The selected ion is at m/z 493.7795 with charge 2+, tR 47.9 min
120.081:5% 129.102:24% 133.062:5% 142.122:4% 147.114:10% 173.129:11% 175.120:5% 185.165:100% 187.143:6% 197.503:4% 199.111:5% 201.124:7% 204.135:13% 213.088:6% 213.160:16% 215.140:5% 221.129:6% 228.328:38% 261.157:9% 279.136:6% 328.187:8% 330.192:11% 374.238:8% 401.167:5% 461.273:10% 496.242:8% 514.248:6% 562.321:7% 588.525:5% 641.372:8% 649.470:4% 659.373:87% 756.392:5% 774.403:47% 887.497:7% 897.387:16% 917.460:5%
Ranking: {"VIDPTSLNK": "confident"}
Formula: C43H75N11O15; Theoretical neutral mass: 985.5444 Da; Share of listed intensity explained: 70%; Bonds covered: 7 of 8; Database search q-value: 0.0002; Protein's organism: Kingella kingae; Neutral mass: 985.544 Da; Residues the ladder does not order: V1-I2
Fragment matches: 129.102: y1-H2O; 147.114: y1; 173.129: internal-SL-CO; 185.165: a2; 201.124: internal-SL; 213.088: internal-DP; 213.160: b2; 261.157: y2; 328.187: b3; 330.192: y6++; 374.238: y3; 401.167: internal-DPTS; 461.273: y4; 562.321: y5; 659.373: y6; 756.392: y7-H2O; 774.403: y7

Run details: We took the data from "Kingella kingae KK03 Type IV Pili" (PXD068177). The sample material stems from Kingella kingae PYKK081. Pili sheared from plate-grown bacteria, ultracentrifuged and ammonium sulfate precipitated; PreOmics iST in-solution LysC/trypsin digestion; nano UPLC on Orbitrap Exploris 480, data-dependent acquisition; MaxQuant search. Sample conditions: strain: KK03; genotype: wild type; material: purified type IV pili; medium: chocolate agar. Proteolysis was carried out with trypsin. MS/MS acquired on Orbitrap Exploris 480.